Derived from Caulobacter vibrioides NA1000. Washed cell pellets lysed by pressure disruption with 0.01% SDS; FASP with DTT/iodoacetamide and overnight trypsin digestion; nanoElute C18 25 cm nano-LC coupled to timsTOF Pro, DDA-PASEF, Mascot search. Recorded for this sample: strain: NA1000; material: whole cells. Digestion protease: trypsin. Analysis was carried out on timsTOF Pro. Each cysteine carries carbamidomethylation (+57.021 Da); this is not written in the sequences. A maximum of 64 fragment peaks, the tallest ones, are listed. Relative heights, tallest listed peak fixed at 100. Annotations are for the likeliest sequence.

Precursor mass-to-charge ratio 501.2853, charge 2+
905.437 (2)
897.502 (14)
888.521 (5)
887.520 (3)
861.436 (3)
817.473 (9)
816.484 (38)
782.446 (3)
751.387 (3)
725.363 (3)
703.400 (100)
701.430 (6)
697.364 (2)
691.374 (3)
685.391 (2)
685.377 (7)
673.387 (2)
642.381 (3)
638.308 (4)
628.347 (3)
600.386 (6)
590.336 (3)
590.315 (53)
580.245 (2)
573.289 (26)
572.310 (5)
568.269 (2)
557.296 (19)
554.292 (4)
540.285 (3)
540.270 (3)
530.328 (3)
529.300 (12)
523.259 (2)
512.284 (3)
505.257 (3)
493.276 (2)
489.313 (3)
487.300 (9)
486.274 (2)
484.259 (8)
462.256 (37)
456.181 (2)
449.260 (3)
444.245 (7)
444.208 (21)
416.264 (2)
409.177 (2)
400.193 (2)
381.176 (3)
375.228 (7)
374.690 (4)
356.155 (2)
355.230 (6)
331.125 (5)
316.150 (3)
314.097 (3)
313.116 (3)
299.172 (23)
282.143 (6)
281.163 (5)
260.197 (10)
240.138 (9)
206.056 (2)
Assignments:
ion	m/z
y2	260.20
b3-H2O	281.16
b3-NH3	282.14
b3	299.17
int QSD-H2O	313.12
int SDL	316.15
int QSD	331.13
y3	375.23
int LQSD	444.21
y4-H2O	444.25
y4	462.26
y5-H2O	572.31
y5-NH3	573.29
y5	590.32
y6-H2O	685.39
y6	703.40
y7	816.48
y8	887.52
Peptide call: NALLQSDLK
Probability correct: 99%
Alternative assignments: none
Modifications: none
Formula: C43H76N12O15
Theoretical neutral mass: 1000.5553 Da
Explained intensity: 64%
Backbone bonds with an ion: 7 of 8
Protein: Intermediate filament-like cell shape determinant creS (creS, A0A0H3CD98)
Protein's organism: Caulobacter vibrioides
Measured neutral mass: 1000.556 Da
Order not shown by the fragments: L8-K9